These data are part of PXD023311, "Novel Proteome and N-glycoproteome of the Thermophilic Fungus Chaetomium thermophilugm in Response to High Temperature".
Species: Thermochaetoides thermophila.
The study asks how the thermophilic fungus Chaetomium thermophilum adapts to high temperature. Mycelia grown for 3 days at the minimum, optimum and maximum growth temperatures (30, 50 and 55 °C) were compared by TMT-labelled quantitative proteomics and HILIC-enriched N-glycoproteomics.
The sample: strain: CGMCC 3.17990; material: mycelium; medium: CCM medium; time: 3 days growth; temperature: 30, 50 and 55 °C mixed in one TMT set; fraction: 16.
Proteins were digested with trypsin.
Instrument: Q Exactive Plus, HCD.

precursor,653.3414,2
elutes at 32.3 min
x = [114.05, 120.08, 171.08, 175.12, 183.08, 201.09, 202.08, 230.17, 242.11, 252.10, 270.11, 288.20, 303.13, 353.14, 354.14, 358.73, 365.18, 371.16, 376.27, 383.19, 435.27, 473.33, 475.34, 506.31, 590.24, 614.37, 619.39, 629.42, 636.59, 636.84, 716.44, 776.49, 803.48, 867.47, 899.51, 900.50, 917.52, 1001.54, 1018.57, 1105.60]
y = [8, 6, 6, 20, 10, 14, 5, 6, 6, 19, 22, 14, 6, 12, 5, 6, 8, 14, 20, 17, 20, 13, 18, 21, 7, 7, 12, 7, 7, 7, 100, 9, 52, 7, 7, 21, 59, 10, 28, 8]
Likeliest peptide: [+42.0106]-ASSTNSPLAFLR
Match probability: 0.99
Modifications: acetylation on the N-terminus
Chemical formula: C57H92N16O19
Calculated monoisotopic mass: 1304.6725 Da
Precursor mass error: -3.2 ppm
Protein's organism: Chaetomium thermophilum
Order not shown by the fragments: none
Assigned peaks: b1 = 114.05, immonium F = 120.08, y1 = 175.12, b2-H2O = 183.08, b2 = 201.09, internal-NS = 202.08, b3-H2O = 270.11, y2 = 288.20, internal-STN = 303.13, y6++ = 358.73, b4-H2O = 371.16, y3 = 435.27, y4 = 506.31, b6 = 590.24, y5 = 619.39, y6 = 716.44, y7 = 803.48, y8-H2O = 899.51, y8-NH3 = 900.50, y8 = 917.52, y9-NH3 = 1001.54, y9 = 1018.57, y10 = 1105.60